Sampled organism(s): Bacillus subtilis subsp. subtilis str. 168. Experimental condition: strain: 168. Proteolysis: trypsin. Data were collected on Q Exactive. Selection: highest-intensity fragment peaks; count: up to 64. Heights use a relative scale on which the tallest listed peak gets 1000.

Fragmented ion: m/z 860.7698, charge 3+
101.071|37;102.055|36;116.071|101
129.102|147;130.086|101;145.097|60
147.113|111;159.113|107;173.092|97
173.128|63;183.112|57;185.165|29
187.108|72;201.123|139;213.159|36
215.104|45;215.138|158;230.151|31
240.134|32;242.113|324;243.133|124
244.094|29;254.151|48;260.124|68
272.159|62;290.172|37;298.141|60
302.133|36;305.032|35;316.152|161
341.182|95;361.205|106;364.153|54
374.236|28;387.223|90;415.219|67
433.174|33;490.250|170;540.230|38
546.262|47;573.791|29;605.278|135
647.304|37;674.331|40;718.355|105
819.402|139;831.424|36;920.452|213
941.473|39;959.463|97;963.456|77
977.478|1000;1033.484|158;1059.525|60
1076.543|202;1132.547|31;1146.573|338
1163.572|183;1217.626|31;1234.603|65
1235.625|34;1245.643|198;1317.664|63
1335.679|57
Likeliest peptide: ISDVMTKEELVTASVGTTLDEAE(+14.02)K [strong, 90%]
Formula: C109H186N26O43S
Monoisotopic mass: 2579.2888 Da
Precursor mass error: -0.5 ppm
Share of listed intensity explained: 88%
Bond coverage: 20 of 23
Source protein: Inosine-5'-monophosphate dehydrogenase (guaB, P21879)
Location: 153-176
Species: Bacillus subtilis
Observed mass: 2579.288 Da
Ion assignments: 977.478 y9, 1146.573 b10, 242.113 TAS-H2O internal, 920.452 y8, 1076.543 y10, 1245.643 b11, 1163.572 y11, 490.250 y4, 316.152 b3, 1033.484 b9, 215.138 TL internal, 129.102 y1-H2O, 819.402 y7, 201.123 b2, 605.278 y5, 243.133 EL internal, 147.113 y1, 159.113 SV-CO internal, 361.205 y3, 718.355 y6, 130.086 y1-NH3, 173.092 TA internal, 959.463 y9-H2O, 387.223 a4, 187.108 SV internal, 260.124 TAS internal, 415.219 b4, 1234.603 y12, 173.128 a2, 1317.664 y13-H2O, 272.159 y2-H2O, 1059.525 y10-NH3, 298.141 b3-H2O, 145.097 TA-CO internal, 183.112 b2-H2O, 1335.679 y13, 546.262 b5, 215.104 DV internal, 647.304 b6, 290.172 y2, 302.133 SDV internal, 102.055 imm(E), 213.159 LV internal, 433.174 SDVM internal, 230.151 TK internal, 573.791 b10++, 185.165 LV-CO internal